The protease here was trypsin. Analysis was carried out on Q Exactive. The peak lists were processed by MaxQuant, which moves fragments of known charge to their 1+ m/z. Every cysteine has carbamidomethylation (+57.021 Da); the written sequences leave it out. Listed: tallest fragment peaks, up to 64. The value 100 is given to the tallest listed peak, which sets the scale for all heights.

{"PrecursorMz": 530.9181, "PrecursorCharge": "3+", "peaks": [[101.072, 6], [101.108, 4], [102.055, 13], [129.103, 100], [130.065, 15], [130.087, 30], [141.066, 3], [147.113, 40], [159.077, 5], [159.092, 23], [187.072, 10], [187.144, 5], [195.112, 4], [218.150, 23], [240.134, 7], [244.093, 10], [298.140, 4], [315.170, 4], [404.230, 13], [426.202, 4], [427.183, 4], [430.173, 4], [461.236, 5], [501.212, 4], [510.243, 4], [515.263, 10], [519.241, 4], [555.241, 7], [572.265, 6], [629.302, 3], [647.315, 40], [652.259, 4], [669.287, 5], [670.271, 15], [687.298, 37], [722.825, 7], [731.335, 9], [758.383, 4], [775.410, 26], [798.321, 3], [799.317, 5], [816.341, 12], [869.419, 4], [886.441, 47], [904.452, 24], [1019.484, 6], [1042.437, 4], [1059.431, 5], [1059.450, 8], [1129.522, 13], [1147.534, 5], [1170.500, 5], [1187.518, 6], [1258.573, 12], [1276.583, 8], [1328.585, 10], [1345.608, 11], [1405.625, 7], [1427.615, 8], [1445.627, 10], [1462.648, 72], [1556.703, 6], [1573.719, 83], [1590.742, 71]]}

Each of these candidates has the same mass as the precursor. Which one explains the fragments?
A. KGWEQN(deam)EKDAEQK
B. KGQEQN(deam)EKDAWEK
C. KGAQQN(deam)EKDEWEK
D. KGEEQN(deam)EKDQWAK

Final answer: D, KGEEQN(deam)EKDQWAK.

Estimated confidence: 99%
Fragment annotation:
y1	147.113
y2	218.150
y3	404.230
y5	647.315
y6	775.410
y7	904.452
y8	1019.484
y8²⁺	510.243
y9	1147.534
y10	1276.583
y11	1405.625
y12	1462.648
b3	315.170
b5	572.265
b6	687.298
b7	816.341
b10	1187.518
b12²⁺	722.825
y1-H2O	129.103
y1-NH3	130.087
y4-NH3	515.263
y5-H2O	629.302
y6-NH3	758.383
y7-H2O	886.441
y9-H2O	1129.522
y10-H2O	1258.573
y12-NH3	1445.627
b3-NH3	298.140
b4-H2O	426.202
b4-NH3	427.183
b5-NH3	555.241
b6-H2O	669.287
b6-NH3	670.271
b7-H2O	798.321
b7-NH3	799.317
b9-NH3	1042.437
b10-NH3	1170.500
b12-NH3	1427.615
a1	101.108
prec	1590.742
GE-CO internal	159.077
GE internal	187.072
QN(deam) internal	244.093
DQW internal	430.173
DQWA internal	501.212
imm Q	101.072
imm E	102.055
imm W	159.092